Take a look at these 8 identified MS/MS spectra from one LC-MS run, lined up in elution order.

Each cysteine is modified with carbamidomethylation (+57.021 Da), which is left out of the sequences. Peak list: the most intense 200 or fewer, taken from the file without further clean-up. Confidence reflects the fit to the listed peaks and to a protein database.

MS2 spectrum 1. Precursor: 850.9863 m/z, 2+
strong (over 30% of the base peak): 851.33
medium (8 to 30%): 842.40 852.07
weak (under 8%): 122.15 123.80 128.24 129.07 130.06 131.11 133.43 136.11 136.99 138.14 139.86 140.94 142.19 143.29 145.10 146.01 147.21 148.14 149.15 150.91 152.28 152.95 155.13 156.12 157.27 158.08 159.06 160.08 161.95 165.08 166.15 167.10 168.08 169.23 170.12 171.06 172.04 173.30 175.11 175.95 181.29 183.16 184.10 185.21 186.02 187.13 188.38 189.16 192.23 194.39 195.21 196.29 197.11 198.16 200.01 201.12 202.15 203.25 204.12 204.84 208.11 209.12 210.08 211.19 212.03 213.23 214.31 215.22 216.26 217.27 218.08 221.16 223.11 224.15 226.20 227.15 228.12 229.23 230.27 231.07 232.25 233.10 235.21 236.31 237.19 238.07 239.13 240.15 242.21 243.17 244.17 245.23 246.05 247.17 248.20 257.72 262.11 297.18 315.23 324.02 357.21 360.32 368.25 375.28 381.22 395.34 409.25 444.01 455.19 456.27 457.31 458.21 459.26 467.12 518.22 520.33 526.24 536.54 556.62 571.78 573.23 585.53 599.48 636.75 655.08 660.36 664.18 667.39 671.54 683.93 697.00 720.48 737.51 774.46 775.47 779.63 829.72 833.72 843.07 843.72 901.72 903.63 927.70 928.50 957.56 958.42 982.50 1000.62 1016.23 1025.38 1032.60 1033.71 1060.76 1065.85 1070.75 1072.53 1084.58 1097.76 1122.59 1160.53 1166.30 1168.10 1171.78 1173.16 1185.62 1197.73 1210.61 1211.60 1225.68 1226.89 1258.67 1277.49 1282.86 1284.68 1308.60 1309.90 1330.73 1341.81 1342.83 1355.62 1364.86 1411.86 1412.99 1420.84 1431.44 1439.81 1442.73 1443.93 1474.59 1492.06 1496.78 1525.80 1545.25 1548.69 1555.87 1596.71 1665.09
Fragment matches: y1-NH3 158.08 | y1 175.11 | b2-H2O 224.15 | b2 242.21 | y2-H2O 244.17 | y2 262.11 | a3 315.23 | y3-H2O 357.21 | y3 375.28 | y6 660.36 | b14++ 720.48 | y8 774.46 | y8 isotope 775.47 | parent-H2O++ 842.40 | y9 903.63 | b8 927.70 | y10 1032.60 | y10 isotope 1033.71 | b12 1225.68 | y12-NH3 1284.68 | y13-NH3 1341.81 | y14-NH3 1442.73
Proposed peptide: KITGLREEGGALTLSR
Confidence in the match: 99%
Not ruled out: none in contention
Order taken from the database: K1-I2, T3-R6, A11-L12

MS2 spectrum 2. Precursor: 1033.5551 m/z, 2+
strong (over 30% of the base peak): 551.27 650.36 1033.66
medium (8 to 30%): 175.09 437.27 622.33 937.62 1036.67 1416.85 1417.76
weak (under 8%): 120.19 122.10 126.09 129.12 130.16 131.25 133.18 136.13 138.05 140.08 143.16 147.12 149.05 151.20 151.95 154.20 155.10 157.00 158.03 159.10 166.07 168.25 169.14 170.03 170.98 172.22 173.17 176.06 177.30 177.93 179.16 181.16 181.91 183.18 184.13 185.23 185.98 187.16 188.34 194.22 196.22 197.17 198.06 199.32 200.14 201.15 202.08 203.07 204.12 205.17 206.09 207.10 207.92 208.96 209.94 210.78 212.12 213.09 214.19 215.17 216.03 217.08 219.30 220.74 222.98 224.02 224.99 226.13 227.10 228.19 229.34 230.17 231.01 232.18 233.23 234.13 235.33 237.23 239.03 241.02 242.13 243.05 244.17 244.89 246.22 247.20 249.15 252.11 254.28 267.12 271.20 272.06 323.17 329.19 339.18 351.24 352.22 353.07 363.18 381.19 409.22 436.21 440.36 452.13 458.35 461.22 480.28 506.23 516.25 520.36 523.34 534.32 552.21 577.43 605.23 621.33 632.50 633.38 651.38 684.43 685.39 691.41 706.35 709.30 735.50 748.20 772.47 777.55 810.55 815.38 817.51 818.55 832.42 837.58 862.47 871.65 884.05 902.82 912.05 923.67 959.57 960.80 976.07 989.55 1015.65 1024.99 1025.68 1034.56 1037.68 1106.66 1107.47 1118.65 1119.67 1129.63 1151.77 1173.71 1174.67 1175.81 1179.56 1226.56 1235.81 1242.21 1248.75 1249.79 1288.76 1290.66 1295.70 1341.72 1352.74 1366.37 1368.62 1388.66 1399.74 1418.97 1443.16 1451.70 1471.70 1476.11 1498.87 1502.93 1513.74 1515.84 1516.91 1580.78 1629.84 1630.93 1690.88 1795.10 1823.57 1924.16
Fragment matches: y1-H2O 129.12 | a2 143.16 | y1 147.12 | y2-H2O 226.13 | y2 244.17 | a4 409.22 | b4 437.27 | y4-H2O 440.36 | y4 458.35 | a5 523.34 | b5-NH3 534.32 | b5 551.27 | b5 isotope 552.21 | a6 622.33 | b6-H2O 632.50 | b6-NH3 633.38 | b6 650.36 | b6 isotope 651.38 | y6 684.43 | y16++ 884.05 | b17++ 912.05 | y8 937.62 | y9 1036.67 | y9 isotope 1037.68 | b11 1129.63 | y10 1151.77 | b12 1226.56 | y11 1248.75 | y11 isotope 1249.79 | y13-NH3 1399.74 | y13 1416.85 | y13 isotope 1417.76 | y14 1515.84 | y14 isotope 1516.91
Proposed peptide: GLEHNVPAPDVPRPETLPK
Confidence in the match: 99%
Not ruled out: none in contention
Order taken from the database: G1-E3, P7-A8, P14-E15, T16-L17

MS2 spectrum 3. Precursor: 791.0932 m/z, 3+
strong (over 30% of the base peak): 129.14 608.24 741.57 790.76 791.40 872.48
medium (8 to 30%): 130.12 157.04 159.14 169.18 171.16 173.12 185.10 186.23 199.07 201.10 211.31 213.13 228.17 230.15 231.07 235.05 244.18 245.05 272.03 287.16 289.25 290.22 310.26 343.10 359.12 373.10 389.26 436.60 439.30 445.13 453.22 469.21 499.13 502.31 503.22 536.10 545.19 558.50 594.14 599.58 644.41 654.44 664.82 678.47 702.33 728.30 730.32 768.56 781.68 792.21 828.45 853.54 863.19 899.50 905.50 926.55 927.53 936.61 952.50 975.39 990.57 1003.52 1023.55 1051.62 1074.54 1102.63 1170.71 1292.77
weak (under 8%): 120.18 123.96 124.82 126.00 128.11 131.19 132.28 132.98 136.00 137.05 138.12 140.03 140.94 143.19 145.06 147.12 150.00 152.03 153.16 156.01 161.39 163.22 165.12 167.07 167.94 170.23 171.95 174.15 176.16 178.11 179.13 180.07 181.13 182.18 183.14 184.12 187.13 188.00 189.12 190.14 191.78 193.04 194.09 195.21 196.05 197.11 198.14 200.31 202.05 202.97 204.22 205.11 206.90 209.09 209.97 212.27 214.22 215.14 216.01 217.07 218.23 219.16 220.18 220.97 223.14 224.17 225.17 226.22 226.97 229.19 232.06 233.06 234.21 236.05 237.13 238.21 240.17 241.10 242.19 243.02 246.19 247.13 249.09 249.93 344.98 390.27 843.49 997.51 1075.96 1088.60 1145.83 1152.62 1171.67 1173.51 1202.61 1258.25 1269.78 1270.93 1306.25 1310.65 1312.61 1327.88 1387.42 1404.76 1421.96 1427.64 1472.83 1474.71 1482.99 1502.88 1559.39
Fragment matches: b2-H2O 197.11 | y3 389.26 | b9++ 502.31 | y6 644.41 | b6 702.33 | y7 741.57 | b8 872.48 | y9 926.55 | y9 isotope 927.53 | y18++ 936.61 | b9 1003.52 | a10 1074.54 | b10 1102.63 | y11 1170.71 | y11 isotope 1171.67 | y12 1269.78 | b14 1502.88
Proposed peptide: TLRESDAVMVVEDGKPVGVLTR
Confidence in the match: 99%
Not ruled out: none in contention
Order taken from the database: T1-E4, S5-D6, A7-V8, E12-D13, V17-V19, L20-R22

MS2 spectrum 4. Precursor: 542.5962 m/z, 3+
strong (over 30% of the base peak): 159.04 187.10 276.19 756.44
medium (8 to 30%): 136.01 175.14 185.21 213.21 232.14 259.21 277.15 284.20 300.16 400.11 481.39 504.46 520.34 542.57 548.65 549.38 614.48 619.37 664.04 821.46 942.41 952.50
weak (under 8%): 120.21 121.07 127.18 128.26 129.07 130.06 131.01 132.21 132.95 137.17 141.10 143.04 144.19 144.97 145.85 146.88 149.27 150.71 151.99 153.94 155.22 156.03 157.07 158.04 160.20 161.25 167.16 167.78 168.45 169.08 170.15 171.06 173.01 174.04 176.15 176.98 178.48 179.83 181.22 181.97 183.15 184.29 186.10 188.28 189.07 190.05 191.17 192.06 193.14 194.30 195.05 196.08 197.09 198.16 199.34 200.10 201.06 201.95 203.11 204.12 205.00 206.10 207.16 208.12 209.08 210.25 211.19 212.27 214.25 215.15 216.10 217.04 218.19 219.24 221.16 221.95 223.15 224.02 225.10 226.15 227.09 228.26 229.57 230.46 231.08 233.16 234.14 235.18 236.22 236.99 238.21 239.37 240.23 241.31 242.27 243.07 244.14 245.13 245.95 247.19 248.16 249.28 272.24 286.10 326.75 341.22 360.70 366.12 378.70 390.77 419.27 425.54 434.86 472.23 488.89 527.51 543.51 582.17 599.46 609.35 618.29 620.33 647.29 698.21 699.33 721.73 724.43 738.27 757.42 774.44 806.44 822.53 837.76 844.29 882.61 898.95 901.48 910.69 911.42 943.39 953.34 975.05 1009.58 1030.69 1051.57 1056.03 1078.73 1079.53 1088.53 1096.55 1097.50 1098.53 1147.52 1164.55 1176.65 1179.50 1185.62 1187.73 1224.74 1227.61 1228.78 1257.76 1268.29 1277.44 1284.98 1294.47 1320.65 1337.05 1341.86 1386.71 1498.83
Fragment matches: imm. W 159.04 | b2-H2O 169.08 | y1 175.14 | b2 187.10 | y2-NH3 259.21 | a3 272.24 | y2 276.19 | b3 300.16 | b9++ or y13+++ 504.46 | y8++ 520.34 | y9++ 548.65 | y10++ 614.48 | b11++ 618.29 | y5 619.37 | y5 isotope 620.33 | y11++ 664.04 | y6 756.44 | y6 isotope 757.42 | y7 942.41 | y7 isotope 943.39 | y9 1096.55 | y9 isotope 1097.50
Proposed peptide: DALVMGPWHDIDTR
Confidence in the match: 99%
Not ruled out: none in contention
Order taken from the database: D1-A2, D10-I11

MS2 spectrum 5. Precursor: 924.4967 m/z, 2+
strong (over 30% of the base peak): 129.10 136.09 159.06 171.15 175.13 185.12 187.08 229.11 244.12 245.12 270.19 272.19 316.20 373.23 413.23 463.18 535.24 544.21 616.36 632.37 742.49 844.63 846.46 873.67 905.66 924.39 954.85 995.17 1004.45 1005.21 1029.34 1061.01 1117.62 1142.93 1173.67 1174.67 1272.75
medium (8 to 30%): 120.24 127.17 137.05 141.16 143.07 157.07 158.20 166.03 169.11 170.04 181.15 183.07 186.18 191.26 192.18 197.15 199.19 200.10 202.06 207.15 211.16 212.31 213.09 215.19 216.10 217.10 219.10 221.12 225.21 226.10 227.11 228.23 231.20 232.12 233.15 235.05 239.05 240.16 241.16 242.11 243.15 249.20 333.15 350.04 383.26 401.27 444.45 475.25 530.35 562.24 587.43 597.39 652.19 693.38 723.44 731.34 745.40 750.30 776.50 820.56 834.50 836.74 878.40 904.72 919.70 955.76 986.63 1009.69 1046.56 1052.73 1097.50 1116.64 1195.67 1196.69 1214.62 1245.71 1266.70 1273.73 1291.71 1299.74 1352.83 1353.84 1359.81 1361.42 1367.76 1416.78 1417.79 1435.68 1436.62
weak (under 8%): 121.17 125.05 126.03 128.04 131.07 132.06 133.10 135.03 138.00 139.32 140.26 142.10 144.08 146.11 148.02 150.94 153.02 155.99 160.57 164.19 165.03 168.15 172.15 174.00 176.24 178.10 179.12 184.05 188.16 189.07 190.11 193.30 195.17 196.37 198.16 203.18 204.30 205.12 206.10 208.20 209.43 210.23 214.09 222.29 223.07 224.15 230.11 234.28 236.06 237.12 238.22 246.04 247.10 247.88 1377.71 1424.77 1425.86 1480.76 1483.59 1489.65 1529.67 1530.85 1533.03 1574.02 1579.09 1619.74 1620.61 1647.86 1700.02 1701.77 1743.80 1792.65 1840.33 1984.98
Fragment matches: imm. Y 136.09 | y1-H2O 157.07 | y1 175.13 | b2-H2O 211.16 | b2 229.11 | y2 232.12 | a3 272.19 | y3-NH3 316.20 | y3 333.15 | b4 413.23 | y12++ 587.43 | y6 616.36 | y7 731.34 | y8 844.63 | b10 1004.45 | y11 1116.64 | b11 1117.62 | y12 1173.67 | y12 isotope 1174.67 | b12-H2O 1214.62 | y13 1272.75 | y13 isotope 1273.73 | y14 1435.68 | y14 isotope 1436.62
Proposed peptide: DIAIYVGSGQLDLGITGR
Confidence in the match: 99%
Not ruled out: none in contention
Order taken from the database: D1-I2, A3-I4, S8-Q10, L13-I15

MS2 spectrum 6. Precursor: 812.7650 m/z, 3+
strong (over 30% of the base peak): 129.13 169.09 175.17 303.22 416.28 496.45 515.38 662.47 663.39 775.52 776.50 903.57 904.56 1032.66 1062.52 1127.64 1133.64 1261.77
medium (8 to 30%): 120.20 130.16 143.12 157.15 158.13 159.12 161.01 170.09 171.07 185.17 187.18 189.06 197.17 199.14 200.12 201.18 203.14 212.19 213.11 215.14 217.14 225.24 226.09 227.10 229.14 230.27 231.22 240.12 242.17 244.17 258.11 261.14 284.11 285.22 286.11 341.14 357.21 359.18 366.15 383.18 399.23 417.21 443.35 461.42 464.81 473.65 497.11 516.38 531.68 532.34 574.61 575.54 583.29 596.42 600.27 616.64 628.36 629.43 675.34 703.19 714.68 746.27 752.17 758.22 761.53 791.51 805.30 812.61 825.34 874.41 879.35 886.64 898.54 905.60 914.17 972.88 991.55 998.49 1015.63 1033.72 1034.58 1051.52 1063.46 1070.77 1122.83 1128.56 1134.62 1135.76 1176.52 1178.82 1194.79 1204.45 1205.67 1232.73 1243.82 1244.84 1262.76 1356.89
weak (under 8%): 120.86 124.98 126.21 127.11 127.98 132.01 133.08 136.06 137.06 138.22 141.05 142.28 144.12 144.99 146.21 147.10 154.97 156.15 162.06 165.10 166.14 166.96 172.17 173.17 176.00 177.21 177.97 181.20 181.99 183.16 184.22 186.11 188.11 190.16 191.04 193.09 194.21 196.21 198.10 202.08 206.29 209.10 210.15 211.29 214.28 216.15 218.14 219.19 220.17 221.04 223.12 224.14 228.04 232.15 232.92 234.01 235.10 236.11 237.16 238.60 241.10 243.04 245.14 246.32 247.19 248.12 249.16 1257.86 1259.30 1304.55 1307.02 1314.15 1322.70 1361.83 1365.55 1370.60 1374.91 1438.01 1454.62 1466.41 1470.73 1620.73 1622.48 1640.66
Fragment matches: imm. F 120.20 | y1-H2O 157.15 | b2-H2O 171.07 | y1 175.17 | b2 189.06 | y2 303.22 | b4-H2O or y3-NH3 399.23 | y3 416.28 | b9++ 496.45 | y4 515.38 | y4 isotope 516.38 | y5 662.47 | y5 isotope 663.39 | b6-NH3 675.34 | b14++ 703.19 | y6 775.52 | y6 isotope 776.50 | y7 903.57 | b9 991.55 | y8-NH3 1015.63 | y8 1032.66 | y8 isotope 1033.72 | b10 1062.52 | b10 isotope 1063.46 | y9 1133.64 | y9 isotope 1134.62 | b12 1232.73 | y11 1261.77 | y11 isotope 1262.76 | y12 1374.91
Proposed peptide: STLDKM(ox)LDAALGATEQLFVLQR
Confidence in the match: 99%
Not ruled out: none in contention
Order taken from the database: S1-T2, L3-A9

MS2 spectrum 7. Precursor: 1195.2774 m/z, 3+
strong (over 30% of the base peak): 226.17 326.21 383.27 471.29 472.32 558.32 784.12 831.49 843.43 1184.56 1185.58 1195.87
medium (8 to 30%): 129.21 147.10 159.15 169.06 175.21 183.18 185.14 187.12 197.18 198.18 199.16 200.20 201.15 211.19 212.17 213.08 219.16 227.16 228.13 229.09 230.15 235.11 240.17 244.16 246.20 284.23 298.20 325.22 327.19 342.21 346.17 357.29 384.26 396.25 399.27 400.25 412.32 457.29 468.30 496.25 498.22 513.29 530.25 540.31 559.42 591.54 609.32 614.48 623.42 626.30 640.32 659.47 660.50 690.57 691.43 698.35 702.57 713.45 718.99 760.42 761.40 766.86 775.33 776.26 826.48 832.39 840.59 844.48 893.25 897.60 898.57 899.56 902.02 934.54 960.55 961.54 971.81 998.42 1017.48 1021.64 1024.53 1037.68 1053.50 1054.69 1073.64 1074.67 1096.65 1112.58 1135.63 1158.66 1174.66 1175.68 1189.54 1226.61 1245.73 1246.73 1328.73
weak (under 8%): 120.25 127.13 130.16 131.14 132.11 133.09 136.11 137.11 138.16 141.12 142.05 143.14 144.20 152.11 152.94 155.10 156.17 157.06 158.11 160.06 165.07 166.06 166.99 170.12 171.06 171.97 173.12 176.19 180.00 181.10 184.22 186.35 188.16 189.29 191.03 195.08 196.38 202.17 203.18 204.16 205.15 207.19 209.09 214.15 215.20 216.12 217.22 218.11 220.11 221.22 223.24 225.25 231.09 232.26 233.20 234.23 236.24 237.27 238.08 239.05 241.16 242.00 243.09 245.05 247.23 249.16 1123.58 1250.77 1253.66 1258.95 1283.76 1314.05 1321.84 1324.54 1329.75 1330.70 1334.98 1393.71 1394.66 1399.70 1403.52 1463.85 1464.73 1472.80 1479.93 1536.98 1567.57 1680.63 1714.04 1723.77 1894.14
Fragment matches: imm. Y 136.11 | y1 147.10 | imm. W 159.15 | a2 230.15 | b2-H2O 240.17 | y2 246.20 | b4-H2O 468.30 | y4 471.29 | y4 isotope 472.32 | y5-H2O 540.31 | y5 558.32 | y5 isotope 559.42 | y12++ or b5 623.42 | y6 659.47 | y6 isotope 660.50 | y7 760.42 | b14++ 784.12 | y8 831.49 | y8 isotope 832.39 | b15++ 840.59 | b7 843.43 | b7 isotope 844.48 | y9 960.55 | y9 isotope 961.54 | b9 1053.50 | y10 1073.64 | b21++ 1096.65 | y11 1174.66 | y11 isotope 1175.68 | b10 1184.56 | b10 isotope 1185.58 | parent-H2O+++ 1189.54 | y12 1245.73 | a11 1253.66 | y14 1463.85 | y14 isotope 1464.73
Proposed peptide: WAEVHGYPLMPIDGILVGTAAM(ox)ATLEATTSPQVK
Confidence in the match: 99%
Not ruled out: none in contention
Order taken from the database: W1-Y7, P8-L9, P11-G14, L16-A20, P31-Q32

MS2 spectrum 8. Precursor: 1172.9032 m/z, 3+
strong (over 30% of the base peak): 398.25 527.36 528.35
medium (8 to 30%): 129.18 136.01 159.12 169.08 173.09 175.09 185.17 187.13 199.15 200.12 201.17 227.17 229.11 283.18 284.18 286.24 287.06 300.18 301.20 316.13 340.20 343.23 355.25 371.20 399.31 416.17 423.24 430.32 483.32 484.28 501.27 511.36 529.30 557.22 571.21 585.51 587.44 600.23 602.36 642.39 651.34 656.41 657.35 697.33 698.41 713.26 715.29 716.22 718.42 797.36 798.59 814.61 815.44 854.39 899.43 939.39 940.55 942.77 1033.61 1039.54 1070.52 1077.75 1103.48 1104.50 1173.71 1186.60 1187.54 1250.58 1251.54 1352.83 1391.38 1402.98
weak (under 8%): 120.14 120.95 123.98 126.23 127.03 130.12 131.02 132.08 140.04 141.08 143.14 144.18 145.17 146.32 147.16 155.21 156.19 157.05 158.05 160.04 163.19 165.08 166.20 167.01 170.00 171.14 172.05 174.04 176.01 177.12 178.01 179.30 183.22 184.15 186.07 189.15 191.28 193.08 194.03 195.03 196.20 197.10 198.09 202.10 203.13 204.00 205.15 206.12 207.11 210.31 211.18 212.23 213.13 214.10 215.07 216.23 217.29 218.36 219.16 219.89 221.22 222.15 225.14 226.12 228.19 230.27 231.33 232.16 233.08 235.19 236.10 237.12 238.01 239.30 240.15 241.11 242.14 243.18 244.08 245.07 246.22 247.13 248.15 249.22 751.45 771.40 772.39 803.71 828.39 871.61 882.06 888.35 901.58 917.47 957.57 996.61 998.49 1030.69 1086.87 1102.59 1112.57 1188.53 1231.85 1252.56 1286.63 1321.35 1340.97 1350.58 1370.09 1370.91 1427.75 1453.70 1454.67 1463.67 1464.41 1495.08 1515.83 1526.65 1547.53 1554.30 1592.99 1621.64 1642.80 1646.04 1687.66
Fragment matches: imm. W 159.12 | b2-H2O 169.08 | y1 175.09 | b2 187.13 | b3-H2O 283.18 | b4-H2O 398.25 | b4 416.17 | y4 430.32 | a5 501.27 | b5-H2O 511.36 | y5 527.36 | y5 isotope 528.35 | y6 656.41 | y6 isotope 657.35 | b6-H2O 697.33 | b6 715.29 | y7 771.40 | b7-NH3 797.36 | y17++ 939.39 | b9-NH3 1039.54 | y20++ 1102.59 | y10 1103.48 | y11 1250.58 | y11 isotope 1251.54 | b13 1427.75 | y14-H2O 1515.83
Proposed peptide: EGNDLWVELADANVLKDTALVFGQM(ox)DEPPGTR
Confidence in the match: 90%
Not ruled out: none in contention
Order taken from the database: E1-G2, N3-D4, L5-W6, V7-A12, V14-L15, K16-V21, G23-M25, P29-T31

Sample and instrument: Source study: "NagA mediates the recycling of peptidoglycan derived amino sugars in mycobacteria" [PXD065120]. The biological source of the sample is Mycolicibacterium smegmatis. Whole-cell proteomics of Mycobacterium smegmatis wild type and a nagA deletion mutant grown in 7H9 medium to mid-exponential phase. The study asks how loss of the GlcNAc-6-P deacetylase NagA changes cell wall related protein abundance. Cells grown in 7H9 to OD600 0.8, lysed by lysozyme, bead-beating and sonication; proteins run briefly on SDS-PAGE, in-gel trypsin digestion; nanoLC on Orbitrap Fusion, HCD, label-free. Experimental condition: material: whole cells; medium: Middlebrook 7H9; time: mid-exponential phase (OD600 0.8); genotype: wild type. Protease: trypsin. Spectra were acquired on Orbitrap Fusion. MS2 resolution: low (0.5 m/z tolerance).